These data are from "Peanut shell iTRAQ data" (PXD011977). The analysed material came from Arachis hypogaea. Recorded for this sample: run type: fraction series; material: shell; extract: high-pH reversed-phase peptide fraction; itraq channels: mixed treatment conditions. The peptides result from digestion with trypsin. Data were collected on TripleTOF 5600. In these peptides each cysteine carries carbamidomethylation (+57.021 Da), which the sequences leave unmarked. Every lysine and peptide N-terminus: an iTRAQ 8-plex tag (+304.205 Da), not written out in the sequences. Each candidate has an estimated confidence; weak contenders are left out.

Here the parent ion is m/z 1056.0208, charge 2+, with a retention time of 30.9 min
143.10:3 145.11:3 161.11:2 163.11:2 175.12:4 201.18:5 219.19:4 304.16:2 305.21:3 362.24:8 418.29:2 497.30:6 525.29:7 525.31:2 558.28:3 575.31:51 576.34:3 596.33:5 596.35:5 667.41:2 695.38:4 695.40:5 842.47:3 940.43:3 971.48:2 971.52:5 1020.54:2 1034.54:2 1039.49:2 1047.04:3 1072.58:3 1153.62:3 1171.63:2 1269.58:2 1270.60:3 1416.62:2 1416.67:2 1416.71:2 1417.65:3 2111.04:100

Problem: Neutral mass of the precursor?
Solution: Subtract 1.00728 from the m/z and multiply the result by 2: 2110.027 Da.

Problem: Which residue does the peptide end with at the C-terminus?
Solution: R, arginine.

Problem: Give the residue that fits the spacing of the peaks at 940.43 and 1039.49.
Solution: The peaks are 99.06 apart, matching valine (V) with residue mass 99.07.

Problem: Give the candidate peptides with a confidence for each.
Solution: GYAVFETVSYDPTTTR (99%)

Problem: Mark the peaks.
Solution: [(175.12, "y1"), (305.21, "tag ion"), (362.24, "b1"), (497.30, "a2"), (525.29, "b2"), (558.28, "y5-NH3"), (575.31, "y5"), (596.33, "b3"), (667.41, "a4"), (695.40, "b4"), (842.47, "b5"), (940.43, "y8"), (971.52, "b6"), (1039.49, "y9"), (1047.04, "precursor-H2O(2+)"), (1072.58, "b7"), (1153.62, "b8-H2O"), (1171.63, "b8"), (1269.58, "y11"), (1416.67, "y12")]

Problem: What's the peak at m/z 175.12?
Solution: The ion y1 gives the peak at m/z 175.12; it corresponds to the last residue (R), charge 1+.

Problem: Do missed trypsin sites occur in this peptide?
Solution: The peptide contains none.

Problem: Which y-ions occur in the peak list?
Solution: y1, y5, y8, y9, y11 and y12.